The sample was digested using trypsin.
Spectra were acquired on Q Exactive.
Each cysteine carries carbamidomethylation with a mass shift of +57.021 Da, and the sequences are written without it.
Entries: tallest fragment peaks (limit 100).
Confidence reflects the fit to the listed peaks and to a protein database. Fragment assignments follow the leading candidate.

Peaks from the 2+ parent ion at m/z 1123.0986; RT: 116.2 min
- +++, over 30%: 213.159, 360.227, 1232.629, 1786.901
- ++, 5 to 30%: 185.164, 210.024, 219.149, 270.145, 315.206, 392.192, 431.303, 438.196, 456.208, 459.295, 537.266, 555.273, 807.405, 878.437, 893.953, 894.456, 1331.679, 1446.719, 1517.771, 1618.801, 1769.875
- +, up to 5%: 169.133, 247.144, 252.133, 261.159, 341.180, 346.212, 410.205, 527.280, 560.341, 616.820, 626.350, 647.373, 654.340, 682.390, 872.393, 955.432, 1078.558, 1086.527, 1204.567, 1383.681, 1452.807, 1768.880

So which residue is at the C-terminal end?
Residue: lysine (K).

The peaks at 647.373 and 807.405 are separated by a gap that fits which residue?
The gap equals 160.032 and corresponds to cysteine (C) with carbamidomethylation, which has a residue mass of 160.031.

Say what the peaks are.
a2 at 185.164, b2 at 213.159, int FV-CO at 219.149, int FV at 247.144, int PAT-H2O at 252.133, int LF at 261.159, int PAT at 270.145, int PATA at 341.180, b3 at 360.227, a4 at 431.303, int PATAD at 456.208, b4 at 459.295, int PATADV at 555.273, y5 at 560.341, y12²⁺ at 616.820, y6 at 647.373, y7 at 807.405, y8 at 878.437, y18²⁺ at 893.953, y18²⁺ isotope at 894.456, y10 at 1078.558, y12 at 1232.629, y13 at 1331.679, y14 at 1446.719, y15 at 1517.771, y16 at 1618.801, y18-H2O at 1768.880, y18-NH3 at 1769.875, y18 at 1786.901

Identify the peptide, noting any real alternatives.
1) VLFVPATADVPGSLACSAQTIK: 0.99

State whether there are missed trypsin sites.
Zero missed sites.

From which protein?
Type 4 fimbrial biogenesis protein PilW (pilW, G3XD15), residues 150 to 171.